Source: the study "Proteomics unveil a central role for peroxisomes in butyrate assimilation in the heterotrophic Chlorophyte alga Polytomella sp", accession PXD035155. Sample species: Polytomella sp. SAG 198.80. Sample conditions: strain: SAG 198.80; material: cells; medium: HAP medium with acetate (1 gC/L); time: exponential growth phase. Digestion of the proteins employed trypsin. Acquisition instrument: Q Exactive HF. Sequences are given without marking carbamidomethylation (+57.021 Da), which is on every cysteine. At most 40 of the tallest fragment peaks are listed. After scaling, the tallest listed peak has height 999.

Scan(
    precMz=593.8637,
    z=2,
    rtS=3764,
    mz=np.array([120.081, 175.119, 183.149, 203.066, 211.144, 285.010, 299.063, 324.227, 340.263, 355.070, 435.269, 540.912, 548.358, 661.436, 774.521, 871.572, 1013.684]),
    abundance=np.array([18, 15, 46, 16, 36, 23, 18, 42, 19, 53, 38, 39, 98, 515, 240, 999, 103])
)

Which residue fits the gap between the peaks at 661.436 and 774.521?
A residue mass of 113.084, that of leucine or isoleucine (L/I), matches the observed gap of 113.085.

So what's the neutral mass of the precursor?
1185.713 Da, found by subtracting 1.00728 from the m/z and multiplying the difference by 2.

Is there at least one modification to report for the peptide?
No, there is none to report.

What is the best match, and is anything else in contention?
SDIPILILFR [confident]

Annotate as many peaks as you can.
175.119: y1 | 435.269: y3 | 548.358: y4 | 661.436: y5 | 774.521: y6 | 871.572: y7 | 203.066: b2 | 183.149: int. IP-28 | 211.144: int. IP | 324.227: int. IPI | 120.081: imm. F

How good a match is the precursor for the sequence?
Theoretical m/z = 593.8633, thus error = +0.6 ppm.